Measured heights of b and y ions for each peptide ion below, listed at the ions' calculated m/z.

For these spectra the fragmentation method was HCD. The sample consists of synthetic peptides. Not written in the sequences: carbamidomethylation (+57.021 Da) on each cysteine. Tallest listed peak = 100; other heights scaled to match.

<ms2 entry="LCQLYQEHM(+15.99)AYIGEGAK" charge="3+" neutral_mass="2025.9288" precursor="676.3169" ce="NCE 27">
<mzs>877.414 274.122 756.843 813.385 402.181 957.430 461.235 675.311 275.171 546.761 808.420 515.265 574.320 737.383 611.282 955.455 1092.514 147.113 1221.557 218.150 678.328 940.919 1349.615 1512.679 727.316 610.265 645.784 478.231 806.387 1453.624 536.748</mzs>
<intensities>100 92 83 76 40 40 23 18 18 15 15 13 12 11 9 9 8 7 4 3 3 2 2 2 2 1 1 1 1 1 1</intensities>
<ion>"y15^2" "b2" "y13^2" "y14^2" "b3" "y16^2" "y5" "y12^2" "y3" "y10^2" "y8" "b4" "y6" "y7" "y11^2" "y9" "y10" "y1" "y11" "y2" "b5" "b16^2" "y12" "y13" "b11^2" "b9^2" "b10^2" "y9^2" "b6" "b11" "b8^2"</ion>
</ms2>

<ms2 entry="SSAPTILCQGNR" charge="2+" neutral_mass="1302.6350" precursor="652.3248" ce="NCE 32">
<mzs>747.357 634.273 860.441 1058.541 529.774 961.488 474.242 346.183 175.119 565.293 175.071 1129.578 444.209 289.162 557.293 246.108 481.248 374.182</mzs>
<intensities>100 61 59 56 54 47 14 10 9 5 5 4 3 2 2 2 2 1</intensities>
<ion>"y6" "y5" "y7" "y9" "y9^2" "y8" "y4" "y3" "y1" "y10^2" "b2" "y10" "b5" "y2" "b6" "b3" "y8^2" "y6^2"</ion>
</ms2>

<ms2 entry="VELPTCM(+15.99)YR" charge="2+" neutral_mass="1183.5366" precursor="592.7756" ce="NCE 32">
<mzs>229.118 843.349 422.178 478.720 956.433 746.296 645.248 175.119 342.202 1085.475 485.218 338.182 373.652</mzs>
<intensities>100 81 72 20 17 14 8 6 5 2 2 2 2</intensities>
<ion>"b2" "y6" "y6^2" "y7^2" "y7" "y5" "y4" "y1" "b3" "y8" "y3" "y2" "y5^2"</ion>
</ms2>

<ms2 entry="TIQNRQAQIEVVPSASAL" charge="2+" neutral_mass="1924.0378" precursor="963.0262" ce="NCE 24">
<mzs>545.293 1380.759 641.349 1281.691 644.361 591.815 690.883 1053.580 527.294 1182.623 940.496 812.437 741.400 872.472 861.960 361.208 818.444 743.430 203.139 897.479 613.342 1564.844 343.198 739.410 290.171 448.240 1635.881 985.556 215.139 855.960 1113.615 782.926 132.102</mzs>
<intensities>100 85 22 21 19 18 9 9 7 7 5 3 2 2 2 2 1 1 1 1 1 1 1 1 1 1 1 1 1 1 1 1 1</intensities>
<ion>"y6" "b12" "b11^2" "b11" "y7" "b10^2" "b12^2" "b9" "b9^2" "b10" "b8" "b7" "b6" "y9" "b16^2" "y4" "b15^2" "y8" "y2" "b17^2" "b5" "b14" "b3" "b13^2" "y3" "y5" "b15" "y10" "b2" "y16^2" "y11" "b14^2" "y1"</ion>
</ms2>

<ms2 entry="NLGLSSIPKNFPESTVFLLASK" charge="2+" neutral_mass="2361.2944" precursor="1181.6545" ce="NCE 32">
<mzs>1677.921 285.156 228.134 1191.662 839.464 234.145 418.266 398.240 305.182 1171.647 1338.730 531.350 965.567 572.304 485.272 685.388 1452.773 678.419</mzs>
<intensities>100 64 55 51 38 37 36 36 28 27 25 24 16 15 15 14 13 13</intensities>
<ion>"y15" "b3" "b2" "y11" "y15^2" "y2" "y4" "b4" "y3" "b11" "y12" "y5" "y9" "b6" "b5" "b7" "y13" "y6"</ion>
</ms2>